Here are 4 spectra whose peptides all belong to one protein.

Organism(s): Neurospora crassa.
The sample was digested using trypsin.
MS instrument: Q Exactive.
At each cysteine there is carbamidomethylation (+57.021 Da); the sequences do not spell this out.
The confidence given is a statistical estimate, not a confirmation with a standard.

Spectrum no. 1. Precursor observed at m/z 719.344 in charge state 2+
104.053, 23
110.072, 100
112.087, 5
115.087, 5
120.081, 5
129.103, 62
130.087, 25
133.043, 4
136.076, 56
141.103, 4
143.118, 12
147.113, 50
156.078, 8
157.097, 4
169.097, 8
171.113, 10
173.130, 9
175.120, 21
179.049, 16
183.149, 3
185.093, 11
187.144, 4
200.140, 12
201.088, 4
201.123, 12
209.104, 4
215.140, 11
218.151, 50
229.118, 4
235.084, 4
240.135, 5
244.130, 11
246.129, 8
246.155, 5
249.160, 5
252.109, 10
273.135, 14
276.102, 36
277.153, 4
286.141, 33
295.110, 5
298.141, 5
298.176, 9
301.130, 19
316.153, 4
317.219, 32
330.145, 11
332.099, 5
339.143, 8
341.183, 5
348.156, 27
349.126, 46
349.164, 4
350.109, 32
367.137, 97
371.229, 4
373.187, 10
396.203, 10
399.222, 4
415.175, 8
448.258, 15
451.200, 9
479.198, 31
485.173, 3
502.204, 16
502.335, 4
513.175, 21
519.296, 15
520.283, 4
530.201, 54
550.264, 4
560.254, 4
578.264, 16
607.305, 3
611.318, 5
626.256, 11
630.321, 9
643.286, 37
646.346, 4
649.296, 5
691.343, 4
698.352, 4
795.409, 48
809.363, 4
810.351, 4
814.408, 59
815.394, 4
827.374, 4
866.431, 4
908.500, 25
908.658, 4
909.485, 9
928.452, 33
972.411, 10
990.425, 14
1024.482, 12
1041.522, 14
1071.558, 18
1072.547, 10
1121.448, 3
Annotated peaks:
  104.05 Imm-M
  110.07 Imm-H
  129.10 y1-H2O
  130.09 y1-NH3
  136.08 Imm-Y
  143.12 int. VA-CO
  147.11 y1
  157.10 int. PS-CO
  171.11 int. VA
  185.09 int. PS
  200.14 y2-H2O
  201.12 y2-NH3
  218.15 y2
  249.16 int. YL-CO
  252.11 int. NH
  273.14 int. HY-CO
  277.15 int. YL
  295.11 int. YM
  298.18 int. LPS
  301.13 int. HY
  317.22 y3
  330.15 int. PSY-H2O
  339.14 a3
  348.16 int. PSY
  349.13 b3-H2O
  350.11 b3-NH3
  367.14 b3
  415.18 int. NHY
  448.26 y4
  479.20 int. PSYM
  502.20 a4
  513.18 b4-NH3
  530.20 b4
  578.26 int. PSYMV
  611.32 y5
  626.26 b5-NH3
  643.29 b5
  698.35 y6
  795.41 y7
  809.36 b7-H2O
  810.35 b7-NH3
  827.37 b7
  908.50 y8
  972.41 b8-H2O
  990.43 b8
  1071.56 y9
Best candidate: DNHYLPSYMVAK
Match probability: 99%

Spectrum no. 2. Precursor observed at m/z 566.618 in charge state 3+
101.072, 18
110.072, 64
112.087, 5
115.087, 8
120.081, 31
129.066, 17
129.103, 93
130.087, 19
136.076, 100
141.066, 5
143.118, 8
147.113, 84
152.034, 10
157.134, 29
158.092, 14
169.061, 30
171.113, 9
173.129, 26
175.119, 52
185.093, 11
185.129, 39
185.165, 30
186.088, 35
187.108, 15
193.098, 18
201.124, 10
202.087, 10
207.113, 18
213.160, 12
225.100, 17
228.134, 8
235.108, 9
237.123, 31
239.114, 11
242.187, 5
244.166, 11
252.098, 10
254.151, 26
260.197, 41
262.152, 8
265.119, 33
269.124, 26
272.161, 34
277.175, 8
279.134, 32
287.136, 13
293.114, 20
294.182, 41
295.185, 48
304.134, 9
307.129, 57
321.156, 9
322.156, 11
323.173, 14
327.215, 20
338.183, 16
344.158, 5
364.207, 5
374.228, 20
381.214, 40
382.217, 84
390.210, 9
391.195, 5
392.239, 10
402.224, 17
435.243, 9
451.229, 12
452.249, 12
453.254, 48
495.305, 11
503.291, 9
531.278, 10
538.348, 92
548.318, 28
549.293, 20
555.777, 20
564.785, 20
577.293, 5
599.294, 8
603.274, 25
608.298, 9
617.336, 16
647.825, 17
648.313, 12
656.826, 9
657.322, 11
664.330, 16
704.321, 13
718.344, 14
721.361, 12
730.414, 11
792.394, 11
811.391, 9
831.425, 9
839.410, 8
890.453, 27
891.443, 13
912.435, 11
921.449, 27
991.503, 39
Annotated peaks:
  101.07 Imm-Q
  110.07 Imm-H
  112.09 Imm-R-NH3
  158.09 a2
  169.06 b2-NH3
  175.12 y1
  186.09 b2
  269.12 b3-H2O
  287.14 b3
  390.21 y3
  503.29 y4
  555.78 y9-H2O^2+
  564.79 y9^2+
  599.29 y10-H2O^2+
  608.30 y10^2+
  617.34 y5
  647.83 y11-H2O^2+
  648.31 y11-NH3^2+
  656.83 y11^2+
  657.32 y11^2+ 13C
  730.41 y6
  890.45 y7
  991.50 y8
Best candidate: GQTVPSHTCLNLTNR
Match probability: 99%

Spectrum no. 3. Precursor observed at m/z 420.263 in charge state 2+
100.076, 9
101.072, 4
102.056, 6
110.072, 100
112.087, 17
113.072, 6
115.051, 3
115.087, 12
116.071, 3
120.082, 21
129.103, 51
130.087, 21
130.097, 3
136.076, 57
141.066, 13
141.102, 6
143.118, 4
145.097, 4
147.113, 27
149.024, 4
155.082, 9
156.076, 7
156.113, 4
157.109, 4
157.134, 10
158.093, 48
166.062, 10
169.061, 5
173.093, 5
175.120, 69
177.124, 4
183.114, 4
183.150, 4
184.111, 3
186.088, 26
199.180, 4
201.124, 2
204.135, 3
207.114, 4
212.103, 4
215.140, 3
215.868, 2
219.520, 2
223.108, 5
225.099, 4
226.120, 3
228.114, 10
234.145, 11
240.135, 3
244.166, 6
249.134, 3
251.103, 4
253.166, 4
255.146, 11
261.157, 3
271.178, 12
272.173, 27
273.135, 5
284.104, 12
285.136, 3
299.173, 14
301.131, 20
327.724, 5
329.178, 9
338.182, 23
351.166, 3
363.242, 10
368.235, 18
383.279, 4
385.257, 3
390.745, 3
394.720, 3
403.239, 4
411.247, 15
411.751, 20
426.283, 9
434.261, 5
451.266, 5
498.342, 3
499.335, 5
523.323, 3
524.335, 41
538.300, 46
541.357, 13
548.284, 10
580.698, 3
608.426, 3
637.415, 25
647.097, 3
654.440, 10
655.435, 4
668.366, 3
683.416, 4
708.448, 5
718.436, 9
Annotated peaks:
  112.09 Imm-R-NH3
  157.11 y1-H2O
  158.09 a2
  169.06 b2-NH3
  175.12 y1
  186.09 b2
  255.15 y2-NH3
  271.18 y4^2+
  272.17 y2
  299.17 b3
  327.72 y5^2+
  363.24 y6^2+
  383.28 int. LLR
  411.25 y3-NH3
  411.75 precursor-NH3^2+
  524.34 y4-NH3
  541.36 y4
  637.42 y5-NH3
  654.44 y5
  708.45 y6-NH3
Best candidate: NALLRPR
Match probability: 98%

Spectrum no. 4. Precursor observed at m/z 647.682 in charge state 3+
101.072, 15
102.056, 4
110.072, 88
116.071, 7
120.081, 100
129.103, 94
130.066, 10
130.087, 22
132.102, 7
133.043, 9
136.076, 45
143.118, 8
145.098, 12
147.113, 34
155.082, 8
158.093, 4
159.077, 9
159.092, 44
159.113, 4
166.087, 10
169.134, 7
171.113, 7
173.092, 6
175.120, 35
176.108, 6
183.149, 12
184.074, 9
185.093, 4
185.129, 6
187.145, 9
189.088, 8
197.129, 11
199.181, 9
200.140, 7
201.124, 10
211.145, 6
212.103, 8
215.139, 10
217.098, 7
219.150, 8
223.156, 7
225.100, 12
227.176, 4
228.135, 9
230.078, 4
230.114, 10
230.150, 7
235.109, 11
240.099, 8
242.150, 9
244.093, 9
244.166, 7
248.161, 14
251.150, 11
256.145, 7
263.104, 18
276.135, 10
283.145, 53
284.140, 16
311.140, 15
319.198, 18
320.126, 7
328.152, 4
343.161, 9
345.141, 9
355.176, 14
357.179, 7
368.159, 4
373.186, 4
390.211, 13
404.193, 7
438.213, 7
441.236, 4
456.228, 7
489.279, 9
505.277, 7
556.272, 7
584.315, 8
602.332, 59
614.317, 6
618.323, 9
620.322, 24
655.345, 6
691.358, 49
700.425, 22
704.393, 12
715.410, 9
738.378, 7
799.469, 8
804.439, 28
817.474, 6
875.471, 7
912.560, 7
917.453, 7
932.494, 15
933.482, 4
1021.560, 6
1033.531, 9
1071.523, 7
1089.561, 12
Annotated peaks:
  101.07 Imm-Q
  110.07 Imm-H
  116.07 y2-NH3^2+
  120.08 Imm-F
  129.10 y1-H2O
  130.09 y1-NH3
  147.11 y1
  159.09 Imm-W
  230.15 y2-H2O
  248.16 y2
  319.20 y3
  343.16 int. VQD
  355.18 int. PWA
  357.18 int. QDL
  456.23 int. PWAT
  505.28 y4
  584.32 y5-H2O
  602.33 y5
  618.32 b5
  715.41 y6
  1089.56 b10
Best candidate: KFVQDLADTAHIPWATK
Match probability: 99%

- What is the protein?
  5'-3' exoribonuclease 1 (NCU06678, Q7S7J5).

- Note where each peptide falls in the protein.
  KFVQDLADTAHIPWATK (424-440), DNHYLPSYMVAK (969-980), NALLRPR (1139-1145), GQTVPSHTCLNLTNR (1214-1228).

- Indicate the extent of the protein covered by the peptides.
  Coverage = 51/1450 residues = 4%.